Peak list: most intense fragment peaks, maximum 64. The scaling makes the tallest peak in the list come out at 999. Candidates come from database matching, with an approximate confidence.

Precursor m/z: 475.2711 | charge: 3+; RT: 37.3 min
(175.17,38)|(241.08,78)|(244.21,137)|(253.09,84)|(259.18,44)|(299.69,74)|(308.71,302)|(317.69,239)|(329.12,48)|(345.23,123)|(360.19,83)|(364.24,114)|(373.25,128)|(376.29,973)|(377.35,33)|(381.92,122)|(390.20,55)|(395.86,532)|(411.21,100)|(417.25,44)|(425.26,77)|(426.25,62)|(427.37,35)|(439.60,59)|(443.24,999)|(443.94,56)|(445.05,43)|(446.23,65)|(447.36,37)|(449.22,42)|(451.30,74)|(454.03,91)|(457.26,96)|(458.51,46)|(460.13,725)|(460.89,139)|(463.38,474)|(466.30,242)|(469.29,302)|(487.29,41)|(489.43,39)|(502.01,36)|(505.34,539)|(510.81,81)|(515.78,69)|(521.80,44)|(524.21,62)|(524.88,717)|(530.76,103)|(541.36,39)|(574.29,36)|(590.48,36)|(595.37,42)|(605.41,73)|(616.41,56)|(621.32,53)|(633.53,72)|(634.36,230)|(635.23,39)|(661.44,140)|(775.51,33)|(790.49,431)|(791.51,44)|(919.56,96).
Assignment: [+229.1629]-FQEERQ[+0.9840]K[+229.1629]
Probability correct: 0.98
Modifications: a TMT 6/10/11-plex tag on the N-terminus, deamidation on Q6 and a TMT 6/10/11-plex tag on K7; Calculated mass: 1422.7873 Da; Matched intensity: 45%; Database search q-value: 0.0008; Protein's organism: Homo sapiens; Neutral mass: 1422.791 Da
Fragment assignments: {"253.09": "y2(2+) or b2(2+)", "317.69": "b3(2+)", "373.25": "b4-H2O(2+)", "376.29": "y1", "395.86": "y4(2+)", "460.13": "y5(2+) or b5(2+)", "469.29": "prec-H2O(3+)", "505.34": "y2 or b2", "616.41": "b3-H2O", "634.36": "b3", "635.23": "b3 iso1", "661.44": "y3", "790.49": "y4", "791.51": "y4 iso1", "919.56": "y5 or b5"}

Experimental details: Biological source: Homo sapiens. Sample details: run type: fraction series; strain: Jurkat; material: cells; health: T-cell acute lymphoblastic leukemia cell line; time: 4 hours; tmt channels: vehicle (DMSO) x3, ALV1 1 µM, ALV2 1 µM; fraction: 15. The protease here was trypsin. The mass spectrometer used was Orbitrap Fusion Lumos, with CID as the fragmentation method. Fragment tolerance: 0.5 m/z.